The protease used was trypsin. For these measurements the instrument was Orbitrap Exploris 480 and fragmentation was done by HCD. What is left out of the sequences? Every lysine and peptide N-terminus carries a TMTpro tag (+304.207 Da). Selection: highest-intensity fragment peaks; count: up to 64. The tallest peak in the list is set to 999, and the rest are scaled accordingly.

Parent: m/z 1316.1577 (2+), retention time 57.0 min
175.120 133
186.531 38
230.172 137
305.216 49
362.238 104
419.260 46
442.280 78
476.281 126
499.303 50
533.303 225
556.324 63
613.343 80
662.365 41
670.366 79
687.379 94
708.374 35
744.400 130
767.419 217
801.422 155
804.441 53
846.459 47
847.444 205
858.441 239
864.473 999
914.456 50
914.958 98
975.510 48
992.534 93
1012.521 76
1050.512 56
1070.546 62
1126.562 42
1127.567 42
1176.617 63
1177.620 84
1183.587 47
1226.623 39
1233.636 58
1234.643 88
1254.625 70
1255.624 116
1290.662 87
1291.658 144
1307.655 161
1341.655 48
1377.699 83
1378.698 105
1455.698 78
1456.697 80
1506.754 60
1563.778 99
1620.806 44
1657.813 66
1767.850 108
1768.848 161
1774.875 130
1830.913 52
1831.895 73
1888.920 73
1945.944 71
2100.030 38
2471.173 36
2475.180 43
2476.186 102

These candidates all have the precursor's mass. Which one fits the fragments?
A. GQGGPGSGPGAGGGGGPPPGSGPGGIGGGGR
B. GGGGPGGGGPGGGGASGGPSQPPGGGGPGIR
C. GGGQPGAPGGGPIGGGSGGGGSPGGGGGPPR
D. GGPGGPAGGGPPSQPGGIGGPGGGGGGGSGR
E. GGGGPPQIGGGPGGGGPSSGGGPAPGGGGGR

Answer: B
Matched ions (b and y): 3 for A, 28 for B, 4 for C, 4 for D and 5 for E.

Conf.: confident, 99%
Matched peaks: y1 = 175.120 | y4 = 442.280 | y5 = 499.303 | y6 = 556.324 | y7 = 613.343 | y8 = 670.366 | y9 = 767.419 | y10 = 864.473 | y11 = 992.534 | y13 = 1176.617 | y14 = 1233.636 | y15 = 1290.662 | y16 = 1377.699 | b1 = 362.238 | b2 = 419.260 | b3 = 476.281 | b4 = 533.303 | b6 = 687.379 | b7 = 744.400 | b8 = 801.422 | b9 = 858.441 | b11 = 1012.521 | b13 = 1126.562 | b14 = 1183.587 | b15 = 1254.625 | b16 = 1341.655 | b18 = 1455.698 | b21 = 1767.850 | y10-NH3 = 847.444 | y11-NH3 = 975.510 | a15 = 1226.623 | precursor-NH3^2+ = 1307.655 | cleaved tag = 305.216 | b13 M+1 = 1127.567 | y13 M+1 = 1177.620 | y16 M+1 = 1378.698 | b18 M+1 = 1456.697 | b21 M+1 = 1768.848